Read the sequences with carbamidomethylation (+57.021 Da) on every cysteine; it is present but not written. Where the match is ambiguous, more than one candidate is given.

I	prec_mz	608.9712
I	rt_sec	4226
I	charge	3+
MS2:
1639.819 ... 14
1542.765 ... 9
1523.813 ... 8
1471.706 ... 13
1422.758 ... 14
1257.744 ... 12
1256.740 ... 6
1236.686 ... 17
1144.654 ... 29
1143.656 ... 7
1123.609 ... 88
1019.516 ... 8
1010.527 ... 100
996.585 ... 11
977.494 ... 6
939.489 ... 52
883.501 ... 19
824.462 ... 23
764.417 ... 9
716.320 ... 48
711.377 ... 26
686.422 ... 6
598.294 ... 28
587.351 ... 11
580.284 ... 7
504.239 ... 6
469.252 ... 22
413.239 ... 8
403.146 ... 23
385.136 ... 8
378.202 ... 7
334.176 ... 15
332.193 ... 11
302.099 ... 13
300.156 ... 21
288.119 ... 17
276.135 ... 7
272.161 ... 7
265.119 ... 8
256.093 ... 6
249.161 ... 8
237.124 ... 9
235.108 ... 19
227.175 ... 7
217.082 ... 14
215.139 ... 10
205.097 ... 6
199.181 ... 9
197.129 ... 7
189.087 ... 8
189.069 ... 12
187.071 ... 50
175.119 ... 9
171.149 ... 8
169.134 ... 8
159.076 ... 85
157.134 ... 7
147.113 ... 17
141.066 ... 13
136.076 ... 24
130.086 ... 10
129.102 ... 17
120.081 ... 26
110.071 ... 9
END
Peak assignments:
  147.113 y1 +K
  332.193 y3 +GQ
  469.252 y4 +H
  598.294 y5 +E
  711.377 y6 +I
  824.462 y7 +L
  939.489 y8 +D
  1010.527 y9 +A
  1123.609 y10 +L
  1236.686 y11 +I
  1422.758 y13 +GE
  1523.813 y14 +T
  187.071 b2 +DA
  302.099 b3 +D
  403.146 b4 +T
  129.102 y1-H2O
  130.086 y1-NH3
  580.284 y5-H2O
  385.136 b4-H2O
  159.076 a2
  189.087 internal DT-CO
  199.181 internal IL-CO
  217.082 internal DT
  227.175 internal IL
  288.119 internal ADT
  300.156 internal GEI
  413.239 internal GEIL
  110.071 imm. H
Candidates, best first:
  DADTGEILADLIEHGQK, 99%
Modifications: none
Formula: C77H125N21O30
Calculated mass: 1823.8901 Da
Precursor mass error: +0.9 ppm
Explained intensity: 62%
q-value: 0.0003
Apparently also in the isolation window: MGLTYLFISHNLSVVK/3 at m/z 608.00, with b2 189.069, y8 883.501, y9 996.585, y10 1143.656, y11 1256.740

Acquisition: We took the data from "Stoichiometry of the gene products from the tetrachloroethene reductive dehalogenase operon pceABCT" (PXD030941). The peptides result from digestion with trypsin. Measured on Orbitrap Exploris 480.